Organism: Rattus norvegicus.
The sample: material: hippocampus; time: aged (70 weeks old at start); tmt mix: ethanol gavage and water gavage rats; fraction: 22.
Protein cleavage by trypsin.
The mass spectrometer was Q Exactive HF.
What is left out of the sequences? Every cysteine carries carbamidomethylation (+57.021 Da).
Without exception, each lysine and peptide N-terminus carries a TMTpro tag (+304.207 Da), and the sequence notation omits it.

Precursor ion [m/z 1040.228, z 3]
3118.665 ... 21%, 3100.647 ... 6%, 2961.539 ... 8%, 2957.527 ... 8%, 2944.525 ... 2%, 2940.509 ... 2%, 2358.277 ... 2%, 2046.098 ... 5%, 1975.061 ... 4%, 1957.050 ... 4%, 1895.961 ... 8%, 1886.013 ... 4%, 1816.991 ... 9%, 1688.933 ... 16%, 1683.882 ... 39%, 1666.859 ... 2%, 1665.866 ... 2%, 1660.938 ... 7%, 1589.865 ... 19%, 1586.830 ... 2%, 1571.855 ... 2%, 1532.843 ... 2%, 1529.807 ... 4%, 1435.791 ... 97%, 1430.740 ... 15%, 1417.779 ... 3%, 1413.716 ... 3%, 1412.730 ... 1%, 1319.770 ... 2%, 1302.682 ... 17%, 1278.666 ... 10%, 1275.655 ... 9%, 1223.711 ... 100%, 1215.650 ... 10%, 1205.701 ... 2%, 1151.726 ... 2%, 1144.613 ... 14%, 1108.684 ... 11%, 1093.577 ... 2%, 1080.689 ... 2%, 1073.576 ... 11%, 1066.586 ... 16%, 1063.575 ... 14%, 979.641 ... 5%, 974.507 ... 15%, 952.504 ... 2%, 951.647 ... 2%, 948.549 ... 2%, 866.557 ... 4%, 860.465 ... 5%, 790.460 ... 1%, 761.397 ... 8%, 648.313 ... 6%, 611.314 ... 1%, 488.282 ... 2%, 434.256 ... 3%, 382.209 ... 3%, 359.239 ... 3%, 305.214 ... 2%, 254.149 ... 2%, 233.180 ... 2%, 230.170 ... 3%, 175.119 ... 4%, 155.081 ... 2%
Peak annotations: 1223.711 b5 | 1435.791 b7 | 1683.882 y16 | 3118.665 parent | 1589.865 b9 | 1302.682 y12 | 1688.933 b10 | 1430.740 y13 | 974.507 y8 | 1144.613 y10 | 1073.576 y9 | 1108.684 b4 | 1215.650 y11 | 1816.991 b11 | 1895.961 y18 | 761.397 y6 | 1660.938 a10 | 648.313 y5 | 2046.098 b14 | 979.641 b3 | 860.465 y7 | 866.557 b2 | 175.119 y1 | 1529.807 y14 | 1975.061 b13 | 1957.050 b13-H2O | 1886.013 b12-H2O | 434.256 b1 | 382.209 PGVQ internal | 1417.779 b7-H2O | 1413.716 y13-NH3 | 359.239 y3 | 155.081 PG internal | 1586.830 y15 | 1532.843 b8 | 1666.859 y16-NH3 | 254.149 PGV internal | 1205.701 b5-H2O | 1665.866 y16-H2O | 1571.855 b9-H2O | 2358.277 b17 | 951.647 a3 | 1080.689 a4 | 488.282 y4 | 305.214 whole tag | 790.460 KLED internal | 1412.730 y13-H2O
Peptide candidates:
  EKLEDPDPGVQSAAVNVICELAR	0.99
Modified residues: only the fixed ones; Molecular formula: C122[13C]14H226N32[15N]4O44S; Theoretical neutral mass: 3117.6625 Da; Share of listed intensity explained: 85%; Backbone bonds with an ion: 20 of 22; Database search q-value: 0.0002; Observed mass: 3117.662 Da; Order not fixed by the main ion series: P6-D7, L21-A22